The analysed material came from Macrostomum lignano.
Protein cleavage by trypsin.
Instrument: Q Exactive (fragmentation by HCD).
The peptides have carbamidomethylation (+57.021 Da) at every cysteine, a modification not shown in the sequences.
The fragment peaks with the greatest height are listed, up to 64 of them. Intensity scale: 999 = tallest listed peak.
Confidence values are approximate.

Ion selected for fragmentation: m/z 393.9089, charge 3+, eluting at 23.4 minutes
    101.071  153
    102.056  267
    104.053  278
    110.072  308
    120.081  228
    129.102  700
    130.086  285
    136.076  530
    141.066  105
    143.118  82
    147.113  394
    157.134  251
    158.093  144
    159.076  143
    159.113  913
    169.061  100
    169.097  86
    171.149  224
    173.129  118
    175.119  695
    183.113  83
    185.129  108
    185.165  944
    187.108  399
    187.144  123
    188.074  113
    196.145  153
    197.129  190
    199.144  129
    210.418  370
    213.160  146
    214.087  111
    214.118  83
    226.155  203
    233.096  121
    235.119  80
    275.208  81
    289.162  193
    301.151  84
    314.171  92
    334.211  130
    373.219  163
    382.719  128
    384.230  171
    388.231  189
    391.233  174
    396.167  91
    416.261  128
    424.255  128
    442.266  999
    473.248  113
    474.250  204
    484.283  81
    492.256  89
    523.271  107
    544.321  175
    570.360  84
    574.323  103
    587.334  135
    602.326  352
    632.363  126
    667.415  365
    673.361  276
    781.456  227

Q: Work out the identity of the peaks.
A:
ion	m/z
y1 +K	147.113
y4 +PPT	442.266
y5 +K	570.360
y6 +P	667.415
y6 2+	334.211
y7 +N	781.456
y7 2+	391.233
y9 2+ +SV	484.283
b2 +LV	213.160
y1-H2O	129.102
y1-NH3	130.086
y4-H2O	424.255
y7-NH3 2+	382.719
a2	185.165
precursor-NH3 3+	388.231
int SVN	301.151

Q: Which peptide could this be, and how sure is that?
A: LVSVNPKPPTK - secure, 99%

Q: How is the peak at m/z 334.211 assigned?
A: The peak at m/z 334.211 belongs to y6 2+, i.e. the last 6 residues (PKPPTK), charge 2+.

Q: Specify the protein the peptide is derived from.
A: Secreted protein (A0A1I8F551), residues 34 to 44 (shared; other genes: 3).

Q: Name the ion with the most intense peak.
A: m/z 442.266 is due to y4, that is, the last 4 residues (PPTK), charge 1+.

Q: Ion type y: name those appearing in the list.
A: y1, y4, y5, y6, y7 and y9.